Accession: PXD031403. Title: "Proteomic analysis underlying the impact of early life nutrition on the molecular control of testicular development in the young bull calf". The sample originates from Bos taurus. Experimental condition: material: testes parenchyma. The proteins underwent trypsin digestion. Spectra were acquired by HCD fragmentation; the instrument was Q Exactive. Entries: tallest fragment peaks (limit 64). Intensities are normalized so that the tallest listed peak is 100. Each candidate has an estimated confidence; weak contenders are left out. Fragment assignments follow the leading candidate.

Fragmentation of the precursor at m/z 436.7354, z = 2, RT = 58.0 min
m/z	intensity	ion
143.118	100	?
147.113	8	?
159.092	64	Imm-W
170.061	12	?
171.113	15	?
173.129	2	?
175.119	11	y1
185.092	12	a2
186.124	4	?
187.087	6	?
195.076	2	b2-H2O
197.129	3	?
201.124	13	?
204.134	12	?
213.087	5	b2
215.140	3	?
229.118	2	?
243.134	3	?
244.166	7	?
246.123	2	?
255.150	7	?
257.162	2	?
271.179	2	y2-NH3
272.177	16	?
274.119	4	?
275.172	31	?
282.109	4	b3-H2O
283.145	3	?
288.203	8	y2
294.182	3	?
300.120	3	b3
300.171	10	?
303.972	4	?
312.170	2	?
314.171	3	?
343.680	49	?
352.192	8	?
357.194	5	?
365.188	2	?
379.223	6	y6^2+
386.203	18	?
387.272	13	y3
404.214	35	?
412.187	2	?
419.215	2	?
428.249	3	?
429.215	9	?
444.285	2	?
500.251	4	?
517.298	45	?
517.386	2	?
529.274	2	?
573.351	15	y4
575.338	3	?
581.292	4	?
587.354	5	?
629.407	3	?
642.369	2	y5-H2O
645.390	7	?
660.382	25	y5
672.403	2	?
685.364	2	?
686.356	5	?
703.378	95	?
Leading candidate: DPSWVIR (prob. 99%)
Modifications: none; Precursor error: +1.2 ppm; Explained intensity: 23%; Protein match: Pitrilysin metalloproteinase 1 (PITRM1, F1MFA3); Position in protein: 1023-1029